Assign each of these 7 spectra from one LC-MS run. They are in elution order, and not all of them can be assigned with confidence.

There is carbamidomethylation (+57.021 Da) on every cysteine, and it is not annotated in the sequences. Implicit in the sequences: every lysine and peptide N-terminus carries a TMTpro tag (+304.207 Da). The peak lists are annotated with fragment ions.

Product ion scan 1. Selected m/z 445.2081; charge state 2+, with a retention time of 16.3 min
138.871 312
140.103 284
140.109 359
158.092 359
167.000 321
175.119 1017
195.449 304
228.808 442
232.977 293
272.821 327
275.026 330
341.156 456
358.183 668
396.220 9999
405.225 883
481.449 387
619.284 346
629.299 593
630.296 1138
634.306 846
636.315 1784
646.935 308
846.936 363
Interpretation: no peptide assigned

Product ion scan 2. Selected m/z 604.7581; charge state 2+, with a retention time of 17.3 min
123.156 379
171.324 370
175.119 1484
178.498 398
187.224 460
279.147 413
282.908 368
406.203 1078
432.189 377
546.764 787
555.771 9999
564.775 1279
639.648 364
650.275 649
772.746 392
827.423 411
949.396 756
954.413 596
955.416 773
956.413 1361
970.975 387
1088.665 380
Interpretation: not identified

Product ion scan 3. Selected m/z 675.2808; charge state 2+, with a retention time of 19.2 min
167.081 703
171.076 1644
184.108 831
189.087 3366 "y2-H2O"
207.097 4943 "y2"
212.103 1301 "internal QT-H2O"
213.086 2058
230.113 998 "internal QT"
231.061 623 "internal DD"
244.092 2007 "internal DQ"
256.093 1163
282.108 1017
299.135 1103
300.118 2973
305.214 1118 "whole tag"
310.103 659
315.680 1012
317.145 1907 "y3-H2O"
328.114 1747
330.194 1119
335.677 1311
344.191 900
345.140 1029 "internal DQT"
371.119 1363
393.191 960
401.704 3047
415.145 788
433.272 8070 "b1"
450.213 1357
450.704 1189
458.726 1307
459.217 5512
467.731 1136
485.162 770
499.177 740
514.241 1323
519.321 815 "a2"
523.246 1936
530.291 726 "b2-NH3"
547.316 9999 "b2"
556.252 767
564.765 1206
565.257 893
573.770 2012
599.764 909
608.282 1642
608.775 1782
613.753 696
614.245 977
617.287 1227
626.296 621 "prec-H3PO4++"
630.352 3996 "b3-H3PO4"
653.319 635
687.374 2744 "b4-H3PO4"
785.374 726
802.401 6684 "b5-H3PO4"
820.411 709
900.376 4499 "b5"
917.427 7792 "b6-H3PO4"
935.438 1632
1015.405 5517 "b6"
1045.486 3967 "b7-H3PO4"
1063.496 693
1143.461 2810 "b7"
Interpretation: QNT(+79.97)GDDQTS
Reliability: almost certain

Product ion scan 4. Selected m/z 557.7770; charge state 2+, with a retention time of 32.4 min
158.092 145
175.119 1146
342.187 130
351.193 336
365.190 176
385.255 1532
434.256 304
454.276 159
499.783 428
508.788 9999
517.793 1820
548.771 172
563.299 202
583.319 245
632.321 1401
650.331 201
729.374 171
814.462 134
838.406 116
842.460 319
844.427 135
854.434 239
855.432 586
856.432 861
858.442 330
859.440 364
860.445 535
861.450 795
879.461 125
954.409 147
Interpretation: no peptide assigned

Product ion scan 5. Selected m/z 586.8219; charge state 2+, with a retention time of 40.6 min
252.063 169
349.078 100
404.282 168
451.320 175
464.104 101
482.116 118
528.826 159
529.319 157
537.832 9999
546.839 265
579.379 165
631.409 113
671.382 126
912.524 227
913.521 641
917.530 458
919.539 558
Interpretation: unassigned

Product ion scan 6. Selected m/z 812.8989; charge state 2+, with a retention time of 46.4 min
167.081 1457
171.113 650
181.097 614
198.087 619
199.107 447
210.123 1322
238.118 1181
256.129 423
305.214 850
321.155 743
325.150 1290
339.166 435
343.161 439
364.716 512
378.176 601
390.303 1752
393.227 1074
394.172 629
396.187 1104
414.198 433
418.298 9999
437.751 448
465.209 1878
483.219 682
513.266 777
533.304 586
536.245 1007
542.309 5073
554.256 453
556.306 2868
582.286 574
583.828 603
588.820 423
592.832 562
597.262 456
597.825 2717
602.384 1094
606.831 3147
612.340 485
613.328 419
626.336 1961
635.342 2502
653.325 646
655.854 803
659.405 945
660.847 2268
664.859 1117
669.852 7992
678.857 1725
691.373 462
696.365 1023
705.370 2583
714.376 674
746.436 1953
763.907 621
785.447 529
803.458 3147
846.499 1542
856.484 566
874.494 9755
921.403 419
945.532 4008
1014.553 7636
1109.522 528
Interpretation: unidentified

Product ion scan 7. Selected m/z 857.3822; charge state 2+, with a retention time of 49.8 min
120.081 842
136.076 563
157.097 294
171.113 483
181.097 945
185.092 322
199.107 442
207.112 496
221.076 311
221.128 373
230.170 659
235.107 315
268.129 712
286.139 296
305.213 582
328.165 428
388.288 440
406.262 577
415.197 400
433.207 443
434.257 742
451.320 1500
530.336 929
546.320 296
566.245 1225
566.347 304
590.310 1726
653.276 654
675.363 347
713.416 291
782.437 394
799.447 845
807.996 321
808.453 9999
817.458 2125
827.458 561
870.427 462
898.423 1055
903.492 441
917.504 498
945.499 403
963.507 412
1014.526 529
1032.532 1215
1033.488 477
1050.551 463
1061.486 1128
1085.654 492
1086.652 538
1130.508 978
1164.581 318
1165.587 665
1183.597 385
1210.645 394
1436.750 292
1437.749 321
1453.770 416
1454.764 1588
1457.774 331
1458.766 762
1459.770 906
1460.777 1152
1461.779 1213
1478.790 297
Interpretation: none found

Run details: Sample organism: Homo sapiens. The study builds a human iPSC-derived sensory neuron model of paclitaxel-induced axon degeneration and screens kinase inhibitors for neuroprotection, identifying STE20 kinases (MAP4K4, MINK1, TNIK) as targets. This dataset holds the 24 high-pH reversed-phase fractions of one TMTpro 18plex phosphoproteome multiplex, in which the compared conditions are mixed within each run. Sample details: run type: fraction series; extract: Fe-NTA phosphopeptide enrichment; fraction: 18. Digestion: trypsin. Fragmentation: HCD; instrument: Orbitrap Ascend.